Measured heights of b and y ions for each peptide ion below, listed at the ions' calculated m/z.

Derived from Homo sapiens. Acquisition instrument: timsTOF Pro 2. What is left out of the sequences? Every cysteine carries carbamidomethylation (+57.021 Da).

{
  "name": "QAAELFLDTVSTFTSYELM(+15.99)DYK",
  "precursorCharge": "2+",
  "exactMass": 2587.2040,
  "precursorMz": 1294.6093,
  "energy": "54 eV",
  "mass": [400.183, 425.203, 572.238, 660.335, 685.323, 773.419, 814.365, 888.446, 977.428, 1064.460, 1088.562, 1165.508, 1175.594, 1312.577, 1599.725],
  "rel": [601, 391, 999, 572, 615, 608, 87, 384, 413, 507, 65, 355, 203, 333, 80],
  "ann": ["b4", "y3", "y4", "b6", "y5", "b7", "y6", "b8", "y7", "y8", "b10", "y9", "b11", "y10", "y13"]
}

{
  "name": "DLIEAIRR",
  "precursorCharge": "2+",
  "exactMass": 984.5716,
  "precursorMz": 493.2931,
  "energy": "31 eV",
  "mass": [331.220, 342.202, 444.304, 471.245, 515.341, 542.282, 644.384, 757.468, 811.467, 870.552],
  "rel": [478, 528, 592, 642, 663, 578, 999, 778, 435, 328],
  "ann": ["y2", "b3", "y3", "b4", "y4", "b5", "y5", "y6", "b7", "y7"]
}

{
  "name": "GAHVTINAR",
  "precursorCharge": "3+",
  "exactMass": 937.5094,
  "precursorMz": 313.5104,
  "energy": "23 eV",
  "mass": [266.125, 337.203, 360.199, 365.193, 466.241, 473.283, 673.399, 693.368],
  "rel": [746, 616, 999, 513, 460, 58, 532, 130],
  "ann": ["b3", "y6++", "y3", "b4", "b5", "y4", "y6", "b7"]
}

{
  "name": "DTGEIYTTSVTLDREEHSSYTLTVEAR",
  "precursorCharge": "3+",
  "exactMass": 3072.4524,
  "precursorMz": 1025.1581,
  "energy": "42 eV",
  "mass": [403.146, 516.230, 679.293, 780.341, 789.446, 839.413, 881.389, 952.510, 953.469, 1039.542, 1053.527, 1061.482, 1097.043, 1126.574, 1147.567, 1198.090, 1263.633, 1279.622, 1336.164, 1396.648, 1400.685, 1414.659],
  "rel": [700, 982, 239, 538, 359, 999, 521, 418, 785, 77, 410, 563, 734, 717, 521, 512, 341, 897, 931, 324, 529, 760],
  "ann": ["b4", "b5", "b6", "b7", "y7", "y14++", "b8", "y8", "y16++", "y9", "y18++", "b19++", "y19++", "y10", "y20++", "y21++", "y11", "y22++", "y23++", "b13", "y24++", "b25++"]
}

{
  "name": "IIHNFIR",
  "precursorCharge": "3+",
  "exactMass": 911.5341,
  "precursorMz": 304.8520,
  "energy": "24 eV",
  "mass": [288.203, 343.690, 364.234, 400.232, 435.271, 549.314, 686.373],
  "rel": [123, 215, 104, 135, 172, 999, 203],
  "ann": ["y2", "y5++", "b3", "y6++", "y3", "y4", "y5"]
}

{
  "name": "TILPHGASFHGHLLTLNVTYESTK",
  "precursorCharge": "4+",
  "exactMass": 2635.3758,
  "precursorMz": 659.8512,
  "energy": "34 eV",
  "mass": [335.193, 425.276, 464.235, 562.335, 627.298, 628.320, 684.862, 728.346, 741.404, 777.425, 791.928, 827.415, 848.470, 905.492, 930.486, 941.457, 1054.542, 1061.553, 1155.087, 1155.589],
  "rel": [380, 612, 999, 457, 410, 875, 829, 999, 558, 573, 798, 643, 434, 627, 643, 767, 70, 720, 511, 70],
  "ann": ["y3", "b4", "y4", "b5", "y5", "b12++", "b13++", "y6", "b14++", "b8", "b15++", "y7", "b16++", "b17++", "y16++", "y8", "y9", "b10", "y21++", "y10"]
}

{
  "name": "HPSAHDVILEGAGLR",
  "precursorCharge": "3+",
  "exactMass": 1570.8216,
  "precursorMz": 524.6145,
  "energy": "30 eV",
  "mass": [288.203, 322.151, 323.141, 345.224, 372.675, 416.262, 429.217, 473.283, 530.247, 602.326, 645.274, 669.362, 699.362, 715.410, 717.889, 744.342, 828.494, 857.426, 927.562, 970.510, 1042.589],
  "rel": [325, 321, 999, 230, 423, 333, 440, 399, 399, 744, 423, 530, 222, 826, 210, 419, 493, 197, 214, 95, 308],
  "ann": ["y2", "b3", "b6++", "y3", "b7++", "y4", "b8++", "y5", "b5", "y6", "b6", "y13++", "b14++", "y7", "y14++", "b7", "y8", "b8", "y9", "b9", "y10"]
}

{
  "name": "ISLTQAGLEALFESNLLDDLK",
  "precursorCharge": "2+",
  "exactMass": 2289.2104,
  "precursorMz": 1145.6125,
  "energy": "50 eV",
  "mass": [415.255, 490.251, 543.314, 603.335, 614.351, 671.372, 716.419, 784.456, 830.462, 913.499, 917.494, 984.536, 1046.536, 1097.620, 1193.605, 1244.688, 1306.689, 1460.763],
  "rel": [694, 421, 683, 610, 747, 263, 778, 725, 789, 999, 620, 568, 431, 515, 526, 579, 558, 95],
  "ann": ["b4", "y4", "b5", "y5", "b6", "b7", "y6", "b8", "y7", "b9", "y8", "b10", "y9", "b11", "y10", "b12", "y11", "b14"]
}

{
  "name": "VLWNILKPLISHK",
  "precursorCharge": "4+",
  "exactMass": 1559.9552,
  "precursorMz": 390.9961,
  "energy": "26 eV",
  "mass": [284.172, 484.288, 513.282, 597.372, 694.425, 822.520, 935.604],
  "rel": [608, 869, 599, 930, 999, 617, 591],
  "ann": ["y2", "y4", "b4", "y5", "y6", "y7", "y8"]
}

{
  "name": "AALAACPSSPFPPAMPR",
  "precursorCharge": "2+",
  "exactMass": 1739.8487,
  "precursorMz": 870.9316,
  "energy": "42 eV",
  "mass": [398.240, 558.270, 571.302, 668.355, 815.423, 829.387, 912.476, 1183.593],
  "rel": [881, 255, 999, 764, 999, 783, 598, 656],
  "ann": ["b5", "b6", "y5", "y6", "y7", "b9", "y8", "y11"]
}